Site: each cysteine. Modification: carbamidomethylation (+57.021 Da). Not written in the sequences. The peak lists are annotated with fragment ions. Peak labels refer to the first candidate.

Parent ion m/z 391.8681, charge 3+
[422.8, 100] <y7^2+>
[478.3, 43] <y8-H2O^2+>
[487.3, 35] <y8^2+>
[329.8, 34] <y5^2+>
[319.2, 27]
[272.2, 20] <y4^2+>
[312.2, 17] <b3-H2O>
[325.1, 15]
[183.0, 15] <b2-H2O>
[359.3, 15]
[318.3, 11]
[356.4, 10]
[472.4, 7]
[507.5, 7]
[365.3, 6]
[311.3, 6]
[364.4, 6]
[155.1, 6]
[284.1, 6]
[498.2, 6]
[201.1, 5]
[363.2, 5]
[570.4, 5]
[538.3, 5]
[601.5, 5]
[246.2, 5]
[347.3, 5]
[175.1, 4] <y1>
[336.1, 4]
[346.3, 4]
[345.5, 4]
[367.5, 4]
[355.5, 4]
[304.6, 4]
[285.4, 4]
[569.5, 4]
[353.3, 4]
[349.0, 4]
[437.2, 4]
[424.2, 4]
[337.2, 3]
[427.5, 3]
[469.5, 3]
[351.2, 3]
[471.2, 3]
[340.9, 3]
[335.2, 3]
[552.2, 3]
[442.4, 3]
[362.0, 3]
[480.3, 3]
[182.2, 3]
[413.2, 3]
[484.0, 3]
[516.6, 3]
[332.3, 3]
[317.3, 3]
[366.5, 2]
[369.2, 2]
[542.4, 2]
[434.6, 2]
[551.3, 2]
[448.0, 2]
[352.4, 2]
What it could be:
  EAEADDVLRR (near certain)
Mods: none
Formula: C47H80N16O19
Precursor error: +3.3 ppm
Matched intensity: 50%
Bond coverage: 5 of 9
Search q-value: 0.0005
Neutral mass: 1172.582 Da
Residues the ladder does not order: E1-A2, A4-D5, V7-R9

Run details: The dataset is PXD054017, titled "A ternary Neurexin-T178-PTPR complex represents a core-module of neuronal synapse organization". Organisms in this study: Mus musculus and Rattus norvegicus. Sample details: material: brain membrane fraction; treatment: affinity purification with anti-CAC1E; method: Orbitrap Elite, CID top10. The digesting enzyme was trypsin. The data were collected using CID fragmentation. Fragment tolerance: 0.5 m/z.